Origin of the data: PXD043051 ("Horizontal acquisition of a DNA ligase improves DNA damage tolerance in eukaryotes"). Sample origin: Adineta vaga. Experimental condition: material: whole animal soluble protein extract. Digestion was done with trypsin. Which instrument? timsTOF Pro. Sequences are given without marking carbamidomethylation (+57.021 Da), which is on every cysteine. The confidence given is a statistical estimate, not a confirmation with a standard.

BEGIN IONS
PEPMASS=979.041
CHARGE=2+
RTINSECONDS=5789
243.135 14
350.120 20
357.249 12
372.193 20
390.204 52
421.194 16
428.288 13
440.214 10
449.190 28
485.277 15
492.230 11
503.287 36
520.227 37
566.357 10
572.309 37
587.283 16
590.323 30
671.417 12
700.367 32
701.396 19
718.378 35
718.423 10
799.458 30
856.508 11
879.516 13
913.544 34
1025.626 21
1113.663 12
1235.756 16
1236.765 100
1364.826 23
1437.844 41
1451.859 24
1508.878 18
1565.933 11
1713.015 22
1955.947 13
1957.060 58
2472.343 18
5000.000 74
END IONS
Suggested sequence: MM(ox)AVAPNLTVLVGELVGAR, 45%; else M(ox)MAVAPNLTVLVGELVGAR, 45%
Neutral mass: 1956.067 Da
Peaks accounted for, assuming the first: {"701.396": "y7", "913.544": "y9", "1113.663": "y11", "1437.844": "y14", "1508.878": "y15", "350.120": "b3", "449.190": "b4", "520.227": "b5", "421.194": "a4", "492.230": "a5", "1957.060": "precursor"}